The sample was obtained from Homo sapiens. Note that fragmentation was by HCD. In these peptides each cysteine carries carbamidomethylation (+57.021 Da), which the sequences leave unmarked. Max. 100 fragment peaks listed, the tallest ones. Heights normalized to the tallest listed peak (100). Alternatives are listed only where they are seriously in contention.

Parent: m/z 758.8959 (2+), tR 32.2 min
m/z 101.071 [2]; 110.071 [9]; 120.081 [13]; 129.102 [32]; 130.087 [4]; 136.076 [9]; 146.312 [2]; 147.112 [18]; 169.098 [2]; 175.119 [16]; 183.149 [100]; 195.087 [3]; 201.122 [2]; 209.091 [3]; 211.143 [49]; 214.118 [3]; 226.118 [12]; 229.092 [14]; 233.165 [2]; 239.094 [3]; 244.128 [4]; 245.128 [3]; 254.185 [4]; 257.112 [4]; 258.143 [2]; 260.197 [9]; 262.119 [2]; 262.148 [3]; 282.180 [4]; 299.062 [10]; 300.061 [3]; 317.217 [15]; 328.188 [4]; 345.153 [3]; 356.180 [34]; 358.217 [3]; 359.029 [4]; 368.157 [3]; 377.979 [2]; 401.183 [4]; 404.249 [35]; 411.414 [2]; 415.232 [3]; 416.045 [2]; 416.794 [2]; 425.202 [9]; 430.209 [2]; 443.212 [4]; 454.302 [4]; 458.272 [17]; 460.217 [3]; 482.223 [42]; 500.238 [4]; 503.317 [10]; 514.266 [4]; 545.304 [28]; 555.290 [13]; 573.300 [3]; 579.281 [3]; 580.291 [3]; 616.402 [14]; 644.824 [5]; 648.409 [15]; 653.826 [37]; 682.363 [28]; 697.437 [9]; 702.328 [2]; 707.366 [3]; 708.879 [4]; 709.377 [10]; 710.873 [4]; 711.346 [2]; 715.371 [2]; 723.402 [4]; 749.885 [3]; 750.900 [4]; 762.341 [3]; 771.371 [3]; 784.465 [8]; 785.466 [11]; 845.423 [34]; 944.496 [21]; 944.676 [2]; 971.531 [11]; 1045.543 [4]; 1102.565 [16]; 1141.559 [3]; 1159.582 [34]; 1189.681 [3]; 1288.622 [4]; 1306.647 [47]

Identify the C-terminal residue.
That is arginine (R).

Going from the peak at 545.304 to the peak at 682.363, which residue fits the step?
Measured gap 137.059 versus residue mass 137.059: a match to histidine (H).

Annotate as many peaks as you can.
110.071 -> imm. H; 120.081 -> imm. F; 136.076 -> imm. Y; 175.119 -> y1+; 183.149 -> a2+; 201.122 -> int. TV; 211.143 -> b2+; 245.128 -> y2-NH3+; 258.143 -> int. GTV; 262.119 -> int. FGG; 262.148 -> y2+; 358.217 -> b3+; 415.232 -> b4+; 458.272 -> y4+; 514.266 -> y9-H2O++; 545.304 -> y5+; 555.290 -> b6-H2O+; 573.300 -> b6+; 580.291 -> y11++; 644.824 -> y12-H2O++; 653.826 -> y12++; 682.363 -> y6+; 749.885 -> parent-H2O++; 845.423 -> y7+; 944.496 -> y8+; 1045.543 -> y9+; 1102.565 -> y10+; 1141.559 -> y11-H2O+; 1159.582 -> y11+; 1288.622 -> y12-H2O+; 1306.647 -> y12+

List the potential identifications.
PIFGGTVYHSPVSR
Estimated confidence: 99%
Not ruled out: none